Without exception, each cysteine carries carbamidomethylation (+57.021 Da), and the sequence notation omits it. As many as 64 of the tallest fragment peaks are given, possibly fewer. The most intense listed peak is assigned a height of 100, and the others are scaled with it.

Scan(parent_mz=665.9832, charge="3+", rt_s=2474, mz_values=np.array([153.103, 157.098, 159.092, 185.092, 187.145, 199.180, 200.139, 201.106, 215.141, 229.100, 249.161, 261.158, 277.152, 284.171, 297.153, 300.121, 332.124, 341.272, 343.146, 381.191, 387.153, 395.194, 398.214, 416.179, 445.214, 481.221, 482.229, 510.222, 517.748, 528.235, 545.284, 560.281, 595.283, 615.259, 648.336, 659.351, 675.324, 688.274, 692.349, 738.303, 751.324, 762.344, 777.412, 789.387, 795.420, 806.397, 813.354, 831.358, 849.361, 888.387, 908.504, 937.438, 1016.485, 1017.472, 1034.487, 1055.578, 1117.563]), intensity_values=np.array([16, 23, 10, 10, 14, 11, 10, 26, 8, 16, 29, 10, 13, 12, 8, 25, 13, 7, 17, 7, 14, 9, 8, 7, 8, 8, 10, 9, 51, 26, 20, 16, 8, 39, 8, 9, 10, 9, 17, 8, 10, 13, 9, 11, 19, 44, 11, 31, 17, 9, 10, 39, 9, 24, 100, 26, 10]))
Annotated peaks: {"y2": 284.17, "y3": 398.21, "y4": 545.28, "y5": 692.35, "y6": 806.40, "y7": 937.44, "y8": 1034.49, "y8 2+": 517.75, "b2": 185.09, "b3": 300.12, "b4": 387.15, "b6": 615.26, "b7": 762.34, "b8": 849.36, "y3-NH3": 381.19, "y5-NH3": 675.32, "y6-NH3 2+": 395.19, "y8-NH3": 1017.47, "b5-H2O": 482.23, "b8-H2O": 831.36, "a2": 157.10, "int. PM-CO": 201.11, "int. PM": 229.10, "int. PMN": 343.15, "int. PMNFFN": 751.32}
Candidate sequences:
* SPDSLDFSIPMNFFNHK (almost certain)
Modifications: none | Chemical formula: C91H130N22O27S | Intensity explained: 61% | Residues whose order the peaks leave open: S1-P2, L5-D6, H16-K17

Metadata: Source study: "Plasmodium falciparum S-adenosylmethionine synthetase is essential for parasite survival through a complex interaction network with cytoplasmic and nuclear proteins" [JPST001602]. Sample details: organism: Plasmodium falciparum; strain: NF54; extract: streptavidin pull-down of biotinylated proteins; method: nanoLC-MS/MS Orbitrap Exploris 480 DDA positive mode. Protease: trypsin. Fragmentation mode: HCD.